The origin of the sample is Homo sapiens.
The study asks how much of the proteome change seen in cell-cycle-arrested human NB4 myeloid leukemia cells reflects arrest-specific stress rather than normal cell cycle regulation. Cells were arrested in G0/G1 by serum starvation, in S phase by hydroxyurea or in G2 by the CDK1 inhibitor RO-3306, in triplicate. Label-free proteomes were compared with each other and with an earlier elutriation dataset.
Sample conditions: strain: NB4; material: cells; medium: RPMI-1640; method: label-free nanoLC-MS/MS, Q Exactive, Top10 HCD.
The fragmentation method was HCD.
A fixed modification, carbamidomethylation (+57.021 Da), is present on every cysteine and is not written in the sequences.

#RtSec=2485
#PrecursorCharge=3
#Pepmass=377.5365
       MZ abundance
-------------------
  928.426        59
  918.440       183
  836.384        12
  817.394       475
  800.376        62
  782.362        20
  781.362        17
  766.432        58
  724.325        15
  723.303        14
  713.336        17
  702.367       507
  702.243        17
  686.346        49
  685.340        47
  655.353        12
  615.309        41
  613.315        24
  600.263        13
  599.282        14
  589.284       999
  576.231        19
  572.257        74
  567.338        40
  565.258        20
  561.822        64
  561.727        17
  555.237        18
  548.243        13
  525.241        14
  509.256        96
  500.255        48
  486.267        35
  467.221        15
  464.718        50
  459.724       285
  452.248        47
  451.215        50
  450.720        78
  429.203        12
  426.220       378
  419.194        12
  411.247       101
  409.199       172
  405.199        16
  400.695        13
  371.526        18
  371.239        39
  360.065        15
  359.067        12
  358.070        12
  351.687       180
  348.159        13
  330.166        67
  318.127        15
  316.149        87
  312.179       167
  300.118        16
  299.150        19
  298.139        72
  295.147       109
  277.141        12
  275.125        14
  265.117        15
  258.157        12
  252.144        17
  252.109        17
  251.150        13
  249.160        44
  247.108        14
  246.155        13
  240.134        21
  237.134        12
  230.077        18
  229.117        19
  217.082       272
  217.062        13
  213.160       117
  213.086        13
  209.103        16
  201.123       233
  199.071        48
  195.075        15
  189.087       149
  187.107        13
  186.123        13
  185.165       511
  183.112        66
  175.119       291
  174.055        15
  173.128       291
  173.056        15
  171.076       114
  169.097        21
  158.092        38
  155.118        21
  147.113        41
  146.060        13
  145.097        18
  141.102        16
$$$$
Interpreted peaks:
ion	m/z
y1 +R	175.119
y2 +H	312.179
y3 +N	426.220
y4 +Y	589.284
y4²⁺	295.147
y5 +I	702.367
y5²⁺	351.687
y6 +D	817.394
y6²⁺	409.199
y7 +T	918.440
y7²⁺	459.724
y8²⁺ +V	509.256
b2 +IV	213.160
y1-NH3	158.092
y4-NH3	572.257
y5-NH3	685.340
y7-H2O²⁺	450.720
y7-NH3²⁺	451.215
y8-H2O²⁺	500.255
a2	185.165
internal TD-CO	189.087
internal TD-H2O	199.071
internal TD	217.082
internal DI	229.117
internal NH	252.109
internal VTD-H2O	298.139
internal VTD	316.149
Proposed peptide: IVTDIYNHR (almost certain, 99%)
Mods: none
Molecular formula: C50H79N15O15
Monoisotopic mass: 1129.5880 Da
Share of listed intensity explained: 70%
Protein match: Ubiquitin carboxyl-terminal hydrolase 15 (USP15, Q9Y4E8)
Stretches of unproven order: none
Probable co-eluting peptide: TVEYLHAQGVVHR/4 at m/z 377.95, with b2 201.123, b3 330.166, y3 411.247, y5 567.338, y7 766.432